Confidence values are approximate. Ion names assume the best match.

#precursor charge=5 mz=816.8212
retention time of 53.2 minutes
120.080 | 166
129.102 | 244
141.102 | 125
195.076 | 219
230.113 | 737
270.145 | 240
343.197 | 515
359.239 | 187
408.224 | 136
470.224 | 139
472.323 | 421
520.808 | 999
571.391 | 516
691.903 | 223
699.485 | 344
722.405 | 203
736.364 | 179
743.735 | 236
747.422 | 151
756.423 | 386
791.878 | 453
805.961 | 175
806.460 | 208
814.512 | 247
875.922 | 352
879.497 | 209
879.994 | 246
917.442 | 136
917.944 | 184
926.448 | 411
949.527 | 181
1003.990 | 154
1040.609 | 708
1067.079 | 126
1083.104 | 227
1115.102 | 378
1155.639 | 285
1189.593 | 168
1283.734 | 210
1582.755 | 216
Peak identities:
- y3 +LAR, 359.239
- y4 +I, 472.323
- y5 +V, 571.391
- y6 +K, 699.485
- y7 +D, 814.512
- y9 +PE, 1040.609
- y9 2+, 520.808
- y10 +D, 1155.639
- y11 +K, 1283.734
- y12 2+ +V, 691.903
- y13 2+ +E, 756.423
- y14 2+ +V, 805.961
- y15 2+ +F, 879.497
- y20 2+, 1115.102
- y20 3+, 743.735
- b2 +TQ, 230.113
- b3 +L, 343.197
- b12, 1582.755
- b12 2+, 791.878
- b14 2+ +PA, 875.922
- b15 2+ +T, 926.448
- y13-H2O 2+, 747.422
- y20-CH4SO 2+, 1083.104
- b15-H2O 2+, 917.442
- int PAT, 270.145
- int KDPE, 470.224
- immonium F, 120.080
- y14 2+ iso1, 806.460
- y15 2+ iso1, 879.994
- b15-H2O 2+ iso1, 917.944
Possible identities:
#1 TQLYDKQREEYQPATPGLGM[Oxidation]FVEVKDPEDKVILAR (99%)
Modifications: oxidation on M20
Formula: C181H287N47O58S
Theoretical neutral mass: 4079.0674 Da
Precursor error: +0.5 ppm
Intensity explained: 85%
Protein: Transmembrane emp24 domain-containing protein 9 (TMED9, Q9BVK6)
Location: 66-100
Measured neutral mass: 4079.070 Da

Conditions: Organism: Homo sapiens. The sample: clinical group: histologically normal; time: fetal; material: ovary; extract: basic reversed-phase peptide fractionation; method: basic reversed-phase fractionation, LTQ Orbitrap Elite; fraction: 21. Proteins were cut into peptides with trypsin. Fragmentation technique: HCD.